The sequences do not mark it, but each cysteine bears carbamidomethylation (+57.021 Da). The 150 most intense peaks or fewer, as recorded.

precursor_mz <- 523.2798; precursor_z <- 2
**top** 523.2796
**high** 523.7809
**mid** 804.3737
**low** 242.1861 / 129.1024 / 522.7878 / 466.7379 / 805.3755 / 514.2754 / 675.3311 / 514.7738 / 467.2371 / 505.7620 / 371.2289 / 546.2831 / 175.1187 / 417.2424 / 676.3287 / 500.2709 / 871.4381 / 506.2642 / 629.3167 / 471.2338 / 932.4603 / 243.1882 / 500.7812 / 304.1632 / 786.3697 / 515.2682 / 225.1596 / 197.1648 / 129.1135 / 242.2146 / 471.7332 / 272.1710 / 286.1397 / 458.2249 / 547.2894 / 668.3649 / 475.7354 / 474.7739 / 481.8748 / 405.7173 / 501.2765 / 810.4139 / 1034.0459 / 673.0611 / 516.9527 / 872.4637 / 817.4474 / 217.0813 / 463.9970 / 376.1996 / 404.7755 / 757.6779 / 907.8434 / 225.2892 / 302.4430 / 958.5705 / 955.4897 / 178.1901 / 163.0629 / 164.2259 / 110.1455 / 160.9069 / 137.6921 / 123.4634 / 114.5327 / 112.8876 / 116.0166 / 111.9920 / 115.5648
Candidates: {"LKEEEIER": 0.99}
Molecular formula: C44H76N12O17 | Theoretical neutral mass: 1044.5451 Da | Share of listed intensity explained: 96%
Fragment annotation: 175.1187: y1; 304.1632: y2; 417.2424: y3; 546.2831: y4; 675.3311: y5; 804.3737: y6; 932.4603: y7; 466.7379: y7++; 242.1861: b2; 371.2289: b3; 500.2709: b4; 629.3167: b5; 871.4381: b7; 786.3697: y6-H2O; 458.2249: y7-NH3++; 225.1596: b2-NH3; 514.2754: precursor-H2O++; 523.2796: precursor++; 129.1135: imm R; 243.1882: b2 M+1; 467.2371: y7++ M+1; 501.2765: b4 M+1; 514.7738: precursor-H2O++ M+1; 523.7809: precursor++ M+1; 547.2894: y4 M+1; 676.3287: y5 M+1; 805.3755: y6 M+1

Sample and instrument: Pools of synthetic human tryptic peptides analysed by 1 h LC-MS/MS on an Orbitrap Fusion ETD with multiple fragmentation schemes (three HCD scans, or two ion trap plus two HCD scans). Sample details: run type: standard. Which fragmentation method? HCD. No biological sample was used; the peptides were synthesised.